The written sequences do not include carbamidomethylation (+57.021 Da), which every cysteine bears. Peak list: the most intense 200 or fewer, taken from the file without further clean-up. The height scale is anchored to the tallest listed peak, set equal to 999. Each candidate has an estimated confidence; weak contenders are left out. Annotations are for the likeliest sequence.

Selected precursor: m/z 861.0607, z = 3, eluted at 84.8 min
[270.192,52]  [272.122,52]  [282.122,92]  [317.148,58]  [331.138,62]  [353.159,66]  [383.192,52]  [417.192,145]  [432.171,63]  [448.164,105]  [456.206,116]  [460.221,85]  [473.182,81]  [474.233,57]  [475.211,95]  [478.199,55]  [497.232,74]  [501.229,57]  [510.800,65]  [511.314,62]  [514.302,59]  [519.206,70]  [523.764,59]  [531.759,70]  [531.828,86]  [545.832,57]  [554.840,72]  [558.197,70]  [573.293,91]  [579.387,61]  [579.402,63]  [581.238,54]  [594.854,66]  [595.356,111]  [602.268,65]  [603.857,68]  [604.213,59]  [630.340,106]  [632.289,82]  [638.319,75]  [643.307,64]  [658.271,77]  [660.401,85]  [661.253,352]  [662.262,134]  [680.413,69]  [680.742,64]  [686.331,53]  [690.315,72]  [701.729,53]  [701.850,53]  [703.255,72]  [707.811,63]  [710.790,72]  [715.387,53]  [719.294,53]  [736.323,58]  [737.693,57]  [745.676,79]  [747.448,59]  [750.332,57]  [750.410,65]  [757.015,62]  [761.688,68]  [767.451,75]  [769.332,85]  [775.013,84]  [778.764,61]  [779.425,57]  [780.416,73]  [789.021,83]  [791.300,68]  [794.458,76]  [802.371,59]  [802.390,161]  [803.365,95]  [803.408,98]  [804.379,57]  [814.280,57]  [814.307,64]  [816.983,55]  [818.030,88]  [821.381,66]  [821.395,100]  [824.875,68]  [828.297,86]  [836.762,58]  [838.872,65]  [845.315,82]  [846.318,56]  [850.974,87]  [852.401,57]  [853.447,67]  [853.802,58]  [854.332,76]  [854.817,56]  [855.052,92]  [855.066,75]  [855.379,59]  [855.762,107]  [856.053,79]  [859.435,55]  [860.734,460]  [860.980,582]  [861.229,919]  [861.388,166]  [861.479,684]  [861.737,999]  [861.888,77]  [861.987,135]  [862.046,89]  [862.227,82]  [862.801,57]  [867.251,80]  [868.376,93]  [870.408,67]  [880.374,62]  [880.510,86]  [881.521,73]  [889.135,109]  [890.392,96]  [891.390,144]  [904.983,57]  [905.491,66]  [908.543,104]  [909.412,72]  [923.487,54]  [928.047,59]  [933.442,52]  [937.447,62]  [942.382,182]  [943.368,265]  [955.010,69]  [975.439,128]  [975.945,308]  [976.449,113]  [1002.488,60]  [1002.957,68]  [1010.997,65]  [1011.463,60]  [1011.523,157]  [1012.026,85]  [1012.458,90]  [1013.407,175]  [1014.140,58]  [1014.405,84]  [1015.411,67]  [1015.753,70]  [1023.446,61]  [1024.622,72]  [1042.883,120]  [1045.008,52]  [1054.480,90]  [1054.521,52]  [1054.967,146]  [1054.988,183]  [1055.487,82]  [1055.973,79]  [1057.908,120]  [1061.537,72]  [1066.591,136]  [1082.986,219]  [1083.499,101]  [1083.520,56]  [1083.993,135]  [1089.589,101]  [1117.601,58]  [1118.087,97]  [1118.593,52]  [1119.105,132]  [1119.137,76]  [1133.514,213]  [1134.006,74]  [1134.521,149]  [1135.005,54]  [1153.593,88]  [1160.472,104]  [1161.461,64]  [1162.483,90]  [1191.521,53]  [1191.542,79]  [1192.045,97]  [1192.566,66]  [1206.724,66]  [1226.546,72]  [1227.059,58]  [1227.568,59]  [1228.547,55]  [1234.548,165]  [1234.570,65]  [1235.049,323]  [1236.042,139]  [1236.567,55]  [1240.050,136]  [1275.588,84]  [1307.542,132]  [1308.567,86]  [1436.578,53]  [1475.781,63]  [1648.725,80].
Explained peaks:
m/z 501.229: y4
m/z 661.253: y5 +C
m/z 1162.483: y9
m/z 710.790: y11++ +E(-h2o)F
m/z 890.392: y14++ +M(ox)LV
m/z 975.439: y16++ +GL
m/z 1054.480: y18++ +SA
m/z 1082.986: y19++ +G
m/z 1133.514: y20++ +T
m/z 1234.548: y22++ +SD
m/z 417.192: b4
m/z 632.289: b7 +GSA
m/z 802.390: b9 +GL
m/z 456.206: b5-H2O
m/z 855.052: precursor-H2O+++
m/z 662.262: y5 iso1
m/z 855.379: precursor-H2O+++ iso1
m/z 1054.988: y18++ iso1
m/z 1055.487: y18++ iso2
m/z 1134.006: y20++ iso1
m/z 1235.049: y22++ iso1
Candidate: ISDTGSAGLM(ox)LVE(-h2o)FFAPWCGHCK [0.30]; or ISDTGSAGLMLVE(-h2o)FFAPW(ox)CGHCK [0.05]
The fragments leave the site open.
Measured neutral mass: 2580.160 Da

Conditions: The sample material stems from Homo sapiens. Digestion: trypsin. The instrument was autoflex.